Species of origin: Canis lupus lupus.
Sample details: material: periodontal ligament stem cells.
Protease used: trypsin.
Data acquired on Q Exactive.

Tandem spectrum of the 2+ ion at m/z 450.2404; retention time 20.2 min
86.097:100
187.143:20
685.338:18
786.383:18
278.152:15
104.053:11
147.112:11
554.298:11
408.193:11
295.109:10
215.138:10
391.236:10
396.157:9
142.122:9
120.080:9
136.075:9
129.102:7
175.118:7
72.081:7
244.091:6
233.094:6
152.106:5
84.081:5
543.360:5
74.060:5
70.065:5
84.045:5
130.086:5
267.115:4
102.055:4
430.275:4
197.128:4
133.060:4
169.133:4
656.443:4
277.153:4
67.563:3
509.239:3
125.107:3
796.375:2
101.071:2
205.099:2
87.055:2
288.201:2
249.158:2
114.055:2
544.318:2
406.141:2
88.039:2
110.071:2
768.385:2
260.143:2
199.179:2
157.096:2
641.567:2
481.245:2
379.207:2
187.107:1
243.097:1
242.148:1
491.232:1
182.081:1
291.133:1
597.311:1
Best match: LTMYLMK - confident, 99%
Theoretical neutral mass: 898.4656 Da | Mass error: +0.7 ppm | Intensity explained: 73% | Backbone bonds with an ion: 6 of 6 | Neutral mass: 898.466 Da
Annotation:
147.112 y1 +K
278.152 y2 +M
391.236 y3 +L
554.298 y4 +Y
685.338 y5 +M
786.383 y6 +T
215.138 b2 +LT
509.239 b4 +MY
129.102 y1-H2O
130.086 y1-NH3
260.143 y2-H2O
197.128 b2-H2O
491.232 b4-H2O
187.143 a2
481.245 a4
205.099 internal-TM-CO
233.094 internal-TM
249.158 internal-YL-CO
267.115 internal-MY-CO
277.153 internal-YL
295.109 internal-MY
396.157 internal-TMY
408.193 internal-MYL
74.060 imm. T
84.081 imm. K-NH3
86.097 imm. L/I
104.053 imm. M
136.075 imm. Y